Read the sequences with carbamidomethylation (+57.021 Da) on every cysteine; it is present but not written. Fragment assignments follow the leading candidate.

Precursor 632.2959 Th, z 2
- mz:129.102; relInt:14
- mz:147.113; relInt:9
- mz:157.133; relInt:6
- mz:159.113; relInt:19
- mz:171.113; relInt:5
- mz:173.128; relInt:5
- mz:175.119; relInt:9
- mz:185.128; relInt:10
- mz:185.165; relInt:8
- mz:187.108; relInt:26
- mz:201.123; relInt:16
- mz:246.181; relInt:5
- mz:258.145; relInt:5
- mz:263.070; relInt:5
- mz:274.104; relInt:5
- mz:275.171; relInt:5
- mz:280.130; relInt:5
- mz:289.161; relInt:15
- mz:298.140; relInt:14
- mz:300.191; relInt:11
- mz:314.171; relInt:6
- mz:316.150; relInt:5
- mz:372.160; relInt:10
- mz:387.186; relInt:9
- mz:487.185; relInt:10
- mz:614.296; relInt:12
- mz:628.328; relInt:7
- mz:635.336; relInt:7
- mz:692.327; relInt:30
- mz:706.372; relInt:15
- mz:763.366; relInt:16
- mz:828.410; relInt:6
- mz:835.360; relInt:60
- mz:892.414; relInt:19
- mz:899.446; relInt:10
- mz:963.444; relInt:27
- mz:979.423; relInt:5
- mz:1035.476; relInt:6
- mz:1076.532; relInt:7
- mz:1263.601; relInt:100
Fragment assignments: 147.113 -> y1, 635.336 -> y6, 706.372 -> y7, 372.160 -> b3, 487.185 -> b4, 129.102 -> y1-H2O, 201.123 -> y2-NH3
Suggested sequence: (-17.03)-QIM(+15.99)DAATTTNAK
Conf.: 90%
Alternative assignments: none close
PTMs: cyclisation to pyroglutamate on the N-terminus and oxidation on M3 | Elemental formula: C51H86N14O21S

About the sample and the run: Sampled organism(s): Nicotiana benthamiana. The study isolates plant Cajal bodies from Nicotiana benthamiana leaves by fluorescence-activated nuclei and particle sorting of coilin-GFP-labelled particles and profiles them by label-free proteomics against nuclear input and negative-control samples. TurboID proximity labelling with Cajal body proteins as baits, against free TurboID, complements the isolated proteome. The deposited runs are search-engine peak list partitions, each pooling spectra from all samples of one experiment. Recorded for this sample: material: leaf nuclear fractions and isolated Cajal bodies; extract: fluorescence-activated sorted nuclei and particles, crosslink reversed; method: label-free, Orbitrap Exploris 480, top20 HCD; pooled peak list. Cleavage enzyme: trypsin. Peaks come from MaxQuant's processed lists, in which most multiply charged fragments are given as 1+.